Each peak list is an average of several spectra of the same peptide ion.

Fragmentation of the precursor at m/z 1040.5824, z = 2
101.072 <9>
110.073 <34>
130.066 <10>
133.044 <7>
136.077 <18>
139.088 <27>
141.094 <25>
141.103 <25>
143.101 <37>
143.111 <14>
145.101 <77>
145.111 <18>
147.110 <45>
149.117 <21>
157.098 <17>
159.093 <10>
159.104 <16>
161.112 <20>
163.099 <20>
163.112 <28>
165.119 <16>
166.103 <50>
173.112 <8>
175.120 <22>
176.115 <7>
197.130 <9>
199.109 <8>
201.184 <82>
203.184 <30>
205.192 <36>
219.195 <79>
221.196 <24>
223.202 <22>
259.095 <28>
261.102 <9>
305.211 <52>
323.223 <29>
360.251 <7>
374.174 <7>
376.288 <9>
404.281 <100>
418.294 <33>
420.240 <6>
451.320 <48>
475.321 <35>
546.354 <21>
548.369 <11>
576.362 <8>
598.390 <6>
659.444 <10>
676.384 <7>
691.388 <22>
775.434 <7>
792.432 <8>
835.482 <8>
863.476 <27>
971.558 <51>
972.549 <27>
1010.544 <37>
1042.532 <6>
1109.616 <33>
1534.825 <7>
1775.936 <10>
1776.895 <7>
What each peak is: 305.211 whole tag | 374.174 internal PFE | 376.288 a1 | 404.281 b1 | 451.320 y1 | 475.321 b2 | 548.369 a3 | 576.362 b3 | 598.390 y2 | 691.388 b4 | 792.432 b5 | 835.482 a6 | 863.476 b6 | 971.558 y5 | 972.549 y5 iso1 | 1010.544 b7 | 1109.616 b8
Suggested sequence: (itraq8)-VATDTAFVPFEFK(itraq8)
Conf.: almost certain
Molecular formula: C85[13C]14H150N20[15N]2O26
Calculated mass: 2079.1502 Da
Organism: Escherichia coli
Stretches of unproven order: P9-E11

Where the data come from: The biological source of the sample is Escherichia coli. Fragmentation | HCD.